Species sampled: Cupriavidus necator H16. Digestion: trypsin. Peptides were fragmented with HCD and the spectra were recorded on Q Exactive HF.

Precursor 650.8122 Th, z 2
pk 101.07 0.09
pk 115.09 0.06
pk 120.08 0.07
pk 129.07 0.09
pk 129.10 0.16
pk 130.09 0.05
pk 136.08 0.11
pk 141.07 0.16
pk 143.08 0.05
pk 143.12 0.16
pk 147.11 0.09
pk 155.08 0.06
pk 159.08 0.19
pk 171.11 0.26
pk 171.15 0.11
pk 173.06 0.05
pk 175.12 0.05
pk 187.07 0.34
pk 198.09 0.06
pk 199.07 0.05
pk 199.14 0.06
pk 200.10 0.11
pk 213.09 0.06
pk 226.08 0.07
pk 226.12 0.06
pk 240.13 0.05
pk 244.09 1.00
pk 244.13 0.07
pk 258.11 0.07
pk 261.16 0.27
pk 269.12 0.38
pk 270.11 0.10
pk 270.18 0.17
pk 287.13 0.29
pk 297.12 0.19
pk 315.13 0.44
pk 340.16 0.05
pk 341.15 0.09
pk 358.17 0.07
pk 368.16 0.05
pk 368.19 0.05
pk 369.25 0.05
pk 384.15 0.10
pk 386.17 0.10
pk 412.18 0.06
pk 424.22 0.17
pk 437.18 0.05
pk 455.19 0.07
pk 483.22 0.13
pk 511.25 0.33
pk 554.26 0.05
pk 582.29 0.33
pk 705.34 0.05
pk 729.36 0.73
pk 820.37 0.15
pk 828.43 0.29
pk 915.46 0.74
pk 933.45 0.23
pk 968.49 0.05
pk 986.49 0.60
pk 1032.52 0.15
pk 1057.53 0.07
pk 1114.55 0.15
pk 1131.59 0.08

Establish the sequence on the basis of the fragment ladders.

The precursor appears at m/z 650.8122 with charge 2+; its neutral mass is 1299.610 Da.

y ladder (C-terminus first), start = water + proton (19.018):
y1 147.11: +128.09 = K
y2 261.16: +114.05 = N
y3 424.22: +163.06 = Y
y4 511.25: +87.03 = S
y5 582.29: +71.04 = A
y6 729.36: +147.07 = F
y7 828.43: +99.07 = V
y8 915.46: +87.03 = S
y9 986.49: +71.03 = A
y10 1057.53: +71.04 = A
y11 1114.55: +57.02 = G
Delta (MH+ - last y): 186.07 = a gap consistent with W, or A + D, or E + G

Stepping through the b ions from the N-terminus, beginning from a proton (1.007):
b 187.07: +186.06 = a gap consistent with W, or A + D, or E + G
b 244.09: +57.02 = G
b 315.13: +71.04 = A
b 386.17: +71.04 = A

Combined: <gap 186.06>GAASVFASYNK. These steps give only the mass of each gap.

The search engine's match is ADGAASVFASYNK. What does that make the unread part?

AD weighs 186.064, for the gap of 186.06.
Total: 1299.610 Da calculated, 1299.610 Da from the precursor.

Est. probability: 0.99
Explained peaks: b3 at 244.09 | y8 at 915.46 | y6 at 729.36 | y9 at 986.49 | b4 at 315.13 | b2 at 187.07 | y5 at 582.29 | y4 at 511.25 | a4 at 287.13 | y7 at 828.43 | y2 at 261.16 | a2 at 159.08 | b4-18 at 297.12 | y3 at 424.22 | y1-18 at 129.10 | y11 at 1114.55 | internal-GAA at 200.10 | imm. Y at 136.08 | b5 at 386.17 | y1 at 147.11 | internal-GA-28 at 101.07 | internal-GA at 129.07 | imm. F at 120.08 | b6-18 at 455.19 | y10 at 1057.53 | a5 at 358.17 | b3-18 at 226.08 | y2-17 at 244.13 | internal-AA-28 at 115.09 | b7-18 at 554.26 | y1-17 at 130.09 | y9-18 at 968.49 | b5-18 at 368.16 | internal-AA at 143.08 | internal-DG at 173.06
Probable co-eluting peptide: AVVVLDENDTVK/2 at m/z 651.35, with b2 at 171.11 | b3 at 270.18 | b4 at 369.25 | y6 at 705.34 | y7 at 820.37 | y8 at 933.45 | y9 at 1032.52 | y10 at 1131.59